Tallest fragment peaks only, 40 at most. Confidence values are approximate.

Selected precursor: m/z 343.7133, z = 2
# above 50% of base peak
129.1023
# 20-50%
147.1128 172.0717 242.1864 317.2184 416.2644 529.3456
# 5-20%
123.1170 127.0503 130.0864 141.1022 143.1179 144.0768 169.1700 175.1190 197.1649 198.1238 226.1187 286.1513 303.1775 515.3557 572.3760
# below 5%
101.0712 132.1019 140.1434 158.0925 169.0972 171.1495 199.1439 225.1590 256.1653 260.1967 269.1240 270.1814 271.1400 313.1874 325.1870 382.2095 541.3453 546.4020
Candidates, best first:
1) (cam)-GGVVGIK	0.90
Mods: carbamidomethylation on the N-terminus; Protein: Fructose-bisphosphate aldolase A (ALDOA, P04075); Protein positions: 102-108; Organism: Homo sapiens
Annotated peaks:
| m/z | ion |
|---|---|
| 129.1023 | y1-H2O |
| 130.0864 | y1-NH3 |
| 144.0768 | a2 |
| 147.1128 | y1 |
| 172.0717 | b2 |
| 242.1864 | y2-H2O |
| 256.1653 | int GVV |
| 260.1967 | y2 |
| 270.1814 | int VGI |
| 271.1400 | b3 |
| 313.1874 | int GVVG |
| 317.2184 | y3 |
| 515.3557 | y5 |
| 572.3760 | y6 |

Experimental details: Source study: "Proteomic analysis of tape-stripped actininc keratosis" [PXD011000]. organism=Homo sapiens. Experimental condition: material: skin stratum corneum (tape strip); clinical group: actinic keratosis lesion. The digesting enzyme was trypsin. Fragmentation: HCD; instrument: Q Exactive.